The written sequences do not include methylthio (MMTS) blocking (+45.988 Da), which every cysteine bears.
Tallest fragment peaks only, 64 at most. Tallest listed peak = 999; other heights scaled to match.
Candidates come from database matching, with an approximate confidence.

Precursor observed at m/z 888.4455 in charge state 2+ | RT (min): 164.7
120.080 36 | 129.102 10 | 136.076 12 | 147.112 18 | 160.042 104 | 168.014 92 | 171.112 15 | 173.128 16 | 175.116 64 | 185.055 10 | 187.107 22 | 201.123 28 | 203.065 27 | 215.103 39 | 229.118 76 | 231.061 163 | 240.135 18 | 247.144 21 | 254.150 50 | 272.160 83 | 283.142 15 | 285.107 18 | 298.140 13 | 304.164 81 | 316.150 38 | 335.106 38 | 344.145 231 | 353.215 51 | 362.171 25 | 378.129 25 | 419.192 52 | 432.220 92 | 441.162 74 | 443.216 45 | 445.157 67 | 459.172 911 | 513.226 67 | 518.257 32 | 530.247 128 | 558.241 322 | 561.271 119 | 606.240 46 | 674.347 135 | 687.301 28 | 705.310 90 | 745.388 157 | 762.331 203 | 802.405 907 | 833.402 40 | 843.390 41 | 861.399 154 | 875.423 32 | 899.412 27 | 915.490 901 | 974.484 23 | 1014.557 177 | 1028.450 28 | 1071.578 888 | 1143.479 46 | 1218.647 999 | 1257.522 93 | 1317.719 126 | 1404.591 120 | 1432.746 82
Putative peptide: DDLDVFGVIGALEQER - 0.99
Modified residues: none
Mass error: +1.5 ppm
Explained intensity: 86%
Cleavages seen: 13 of 15
Protein: Peptidase_M13_N domain-containing protein (HPBE_LOCUS7969, A0A3P7XJ53)
Position in protein: 190-205
Taxon: Heligmosomoides polygyrus
Precursor neutral mass: 1774.876 Da
Fragment ions: y1 = 175.116 | y2 = 304.164 | y3 = 432.220 | y5 = 674.347 | y6 = 745.388 | y7 = 802.405 | y8 = 915.490 | y9 = 1014.557 | y10 = 1071.578 | y11 = 1218.647 | y12 = 1317.719 | y13 = 1432.746 | b2 = 231.061 | b3 = 344.145 | b4 = 459.172 | b5 = 558.241 | b6 = 705.310 | b7 = 762.331 | b8 = 861.399 | b9 = 974.484 | b4-H2O = 441.162 | b6-H2O = 687.301 | b8-H2O = 843.390 | a2 = 203.065 | a3 = 316.150 | a5 = 530.247 | a8 = 833.402 | int IG = 171.112 | int DV-CO = 187.107 | int DL-CO = 201.123 | int DV = 215.103 | int DL = 229.118 | int VF = 247.144 | int DVF = 362.171 | int DVFG = 419.192 | int DLDV = 443.216 | Imm-F = 120.080

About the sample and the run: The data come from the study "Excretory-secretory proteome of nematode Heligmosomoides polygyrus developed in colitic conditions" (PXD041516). Organism of origin: Heligmosomoides polygyrus bakeri. Conditions of this sample: material: excretory-secretory products; time: L4 stage (6 days post infection). The peptides come from proteins digested with trypsin. Run on LTQ Orbitrap Elite.